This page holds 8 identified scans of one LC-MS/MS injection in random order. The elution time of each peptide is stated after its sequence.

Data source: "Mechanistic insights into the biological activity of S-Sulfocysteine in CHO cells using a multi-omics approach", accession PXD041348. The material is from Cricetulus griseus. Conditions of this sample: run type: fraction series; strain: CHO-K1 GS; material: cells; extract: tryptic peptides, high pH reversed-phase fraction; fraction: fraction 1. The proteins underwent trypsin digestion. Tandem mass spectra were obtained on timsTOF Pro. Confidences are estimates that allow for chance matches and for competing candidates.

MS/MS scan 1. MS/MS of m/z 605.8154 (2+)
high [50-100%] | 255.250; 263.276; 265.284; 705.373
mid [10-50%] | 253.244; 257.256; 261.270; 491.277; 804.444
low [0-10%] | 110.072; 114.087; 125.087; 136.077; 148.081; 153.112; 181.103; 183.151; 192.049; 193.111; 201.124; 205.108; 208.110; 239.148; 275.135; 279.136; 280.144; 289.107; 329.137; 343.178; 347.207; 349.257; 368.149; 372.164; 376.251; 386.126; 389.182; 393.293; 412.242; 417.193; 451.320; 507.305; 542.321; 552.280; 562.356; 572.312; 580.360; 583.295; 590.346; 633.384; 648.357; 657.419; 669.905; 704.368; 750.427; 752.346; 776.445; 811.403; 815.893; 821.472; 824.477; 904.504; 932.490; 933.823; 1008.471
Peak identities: y2 279.136 | b1 376.251 | b2 491.277 | b3 590.346 | b4 705.373 | b5 804.444 | b6 932.490 | y3-H2O 389.182 | a3 562.356 | a5 776.445 | a6 904.504 | immonium Y 136.077
First choice: (+304.21)-ADVDVQPY - high
RT: 92.8 min

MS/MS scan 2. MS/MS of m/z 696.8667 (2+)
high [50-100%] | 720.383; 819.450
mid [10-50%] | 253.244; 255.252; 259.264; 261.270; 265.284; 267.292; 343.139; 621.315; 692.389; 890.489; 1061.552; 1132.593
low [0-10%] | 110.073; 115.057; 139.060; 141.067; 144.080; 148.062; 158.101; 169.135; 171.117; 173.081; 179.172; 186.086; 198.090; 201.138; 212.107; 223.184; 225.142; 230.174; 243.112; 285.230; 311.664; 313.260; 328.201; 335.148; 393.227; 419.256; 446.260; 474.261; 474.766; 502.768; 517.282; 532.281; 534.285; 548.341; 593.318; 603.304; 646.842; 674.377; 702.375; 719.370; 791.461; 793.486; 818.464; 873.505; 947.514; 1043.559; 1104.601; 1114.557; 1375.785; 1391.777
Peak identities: y1 148.062 | b1 419.256 | b2 534.285 | b3 621.315 | b4 720.383 | b5 819.450 | b6 890.489 | b7 947.514 | b9 1061.552 | b10 1132.593 | b3-H2O 603.304 | b4-H2O 702.375 | a3 593.318 | a4 692.389 | a5 791.461 | a10 1104.601 | internal-AGG 186.086
First choice: (+304.21)-NDSVVAGGGAIE - very high
RT: 84.2 min

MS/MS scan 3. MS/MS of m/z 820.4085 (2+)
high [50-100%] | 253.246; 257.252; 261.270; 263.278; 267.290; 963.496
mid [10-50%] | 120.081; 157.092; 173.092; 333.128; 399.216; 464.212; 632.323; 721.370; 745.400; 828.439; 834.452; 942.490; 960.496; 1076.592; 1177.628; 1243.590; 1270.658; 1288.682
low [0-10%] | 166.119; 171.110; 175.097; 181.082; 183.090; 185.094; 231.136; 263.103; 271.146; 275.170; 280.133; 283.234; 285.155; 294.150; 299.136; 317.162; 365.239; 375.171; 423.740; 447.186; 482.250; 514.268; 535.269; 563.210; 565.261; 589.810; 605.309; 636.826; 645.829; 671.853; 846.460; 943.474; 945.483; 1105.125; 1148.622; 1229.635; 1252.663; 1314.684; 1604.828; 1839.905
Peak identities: b2 535.269 | b3 632.323 | b4 745.400 | b5 846.460 | b6 960.496 | b9 1288.682 | y2-H2O 263.103 | b5-H2O 828.439 | b6-H2O 942.490 | b6-NH3 943.474 | b9-H2O 1270.658 | immonium F 120.081
First choice: (+304.21)-DDPLTNLNTAFD - very high
RT: 141.7 min

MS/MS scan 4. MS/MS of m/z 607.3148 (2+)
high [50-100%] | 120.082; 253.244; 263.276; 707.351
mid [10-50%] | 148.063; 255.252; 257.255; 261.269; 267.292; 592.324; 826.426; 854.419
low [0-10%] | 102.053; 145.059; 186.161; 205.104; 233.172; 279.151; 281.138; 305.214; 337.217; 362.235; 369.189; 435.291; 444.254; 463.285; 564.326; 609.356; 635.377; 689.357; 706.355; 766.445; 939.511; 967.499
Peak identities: b1 362.235 | b2 463.285 | b3 592.324 | b4 707.351 | b5 854.419 | b6 967.499 | a2 435.291 | a3 564.326 | a5 826.426 | a6 939.511 | immonium F 120.082 | tag ion 305.214
First choice: (+304.21)-GTEDFIVE - very high
RT: 110.3 min

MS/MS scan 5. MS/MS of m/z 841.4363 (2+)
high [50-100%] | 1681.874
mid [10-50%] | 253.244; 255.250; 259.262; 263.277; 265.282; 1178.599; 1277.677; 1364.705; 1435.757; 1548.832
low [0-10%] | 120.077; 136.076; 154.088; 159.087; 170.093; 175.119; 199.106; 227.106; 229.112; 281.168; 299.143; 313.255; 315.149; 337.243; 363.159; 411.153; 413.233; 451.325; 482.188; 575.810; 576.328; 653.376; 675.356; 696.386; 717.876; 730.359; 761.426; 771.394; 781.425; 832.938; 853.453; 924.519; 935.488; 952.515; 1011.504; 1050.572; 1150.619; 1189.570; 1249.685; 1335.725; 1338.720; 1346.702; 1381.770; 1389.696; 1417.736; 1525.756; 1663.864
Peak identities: y7 730.359 | b4 853.453 | b5 952.515 | b7 1178.599 | b8 1277.677 | b9 1364.705 | b10 1435.757 | b11 1548.832 | b5-NH3 935.488 | b9-H2O 1346.702 | b10-H2O 1417.736 | a5 924.519 | a7 1150.619 | a8 1249.685 | parent 1681.874 | immonium Y 136.076
First choice: (+304.21)-RDNYVPEVSALD - very high
RT: 101.6 min

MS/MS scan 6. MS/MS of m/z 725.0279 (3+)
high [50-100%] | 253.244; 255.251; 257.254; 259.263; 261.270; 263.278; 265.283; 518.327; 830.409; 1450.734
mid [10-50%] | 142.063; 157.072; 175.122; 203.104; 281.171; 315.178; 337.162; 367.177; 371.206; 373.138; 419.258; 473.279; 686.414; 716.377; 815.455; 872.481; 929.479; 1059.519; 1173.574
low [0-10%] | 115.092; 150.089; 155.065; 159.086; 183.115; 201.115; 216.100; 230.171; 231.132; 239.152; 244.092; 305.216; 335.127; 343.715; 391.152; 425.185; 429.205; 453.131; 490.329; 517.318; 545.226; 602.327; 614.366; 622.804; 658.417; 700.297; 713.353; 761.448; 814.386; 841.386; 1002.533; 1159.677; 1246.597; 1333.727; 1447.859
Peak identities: y1 175.122 | y4 473.279 | y5 602.327 | y6 716.377 | y7 830.409 | y8 929.479 | b1 419.258 | b2 518.327 | b4 686.414 | b5 815.455 | b6 872.481 | a2 490.329 | a4 658.417 | internal-ENE 373.138 | tag ion 305.216
First choice: (+304.21)-NVPAEGENEVNNELANR - very high
RT: 83.6 min

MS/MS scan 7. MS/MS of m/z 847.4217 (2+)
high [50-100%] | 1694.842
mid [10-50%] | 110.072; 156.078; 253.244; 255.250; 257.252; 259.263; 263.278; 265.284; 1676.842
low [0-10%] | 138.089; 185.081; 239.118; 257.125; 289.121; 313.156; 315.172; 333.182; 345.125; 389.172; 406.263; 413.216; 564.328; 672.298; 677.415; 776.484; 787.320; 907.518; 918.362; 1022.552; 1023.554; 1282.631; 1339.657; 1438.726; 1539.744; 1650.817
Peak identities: y1 156.078 | y2 257.125 | y4 413.216 | y7 672.298 | y8 787.320 | y9 918.362 | b1 406.263 | b3 564.328 | b4 677.415 | b5 776.484 | b6 907.518 | b7 1022.552 | y2-H2O 239.118 | immonium H 110.072
First choice: (+304.21)-TTGIVMDSGDGVTH - very high
RT: 84.1 min

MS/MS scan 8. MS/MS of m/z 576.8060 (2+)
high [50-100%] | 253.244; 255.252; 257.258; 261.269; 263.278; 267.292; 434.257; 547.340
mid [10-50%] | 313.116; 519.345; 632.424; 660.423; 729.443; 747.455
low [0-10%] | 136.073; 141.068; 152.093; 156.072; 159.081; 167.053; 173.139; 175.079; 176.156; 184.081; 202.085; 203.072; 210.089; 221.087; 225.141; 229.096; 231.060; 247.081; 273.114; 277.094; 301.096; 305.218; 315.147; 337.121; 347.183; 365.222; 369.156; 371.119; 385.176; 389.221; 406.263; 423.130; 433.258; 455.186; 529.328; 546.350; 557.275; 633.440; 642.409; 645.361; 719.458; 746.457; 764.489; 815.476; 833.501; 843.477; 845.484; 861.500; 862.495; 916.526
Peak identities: b1 434.257 | b2 547.340 | b3 660.423 | b4 747.455 | b5 861.500 | b2-H2O 529.328 | b3-H2O 642.409 | b4-H2O 729.443 | a1 406.263 | a2 519.345 | a3 632.424 | a4 719.458 | a5 833.501
First choice: (+304.21)-ELISNASD - high
RT: 81.7 min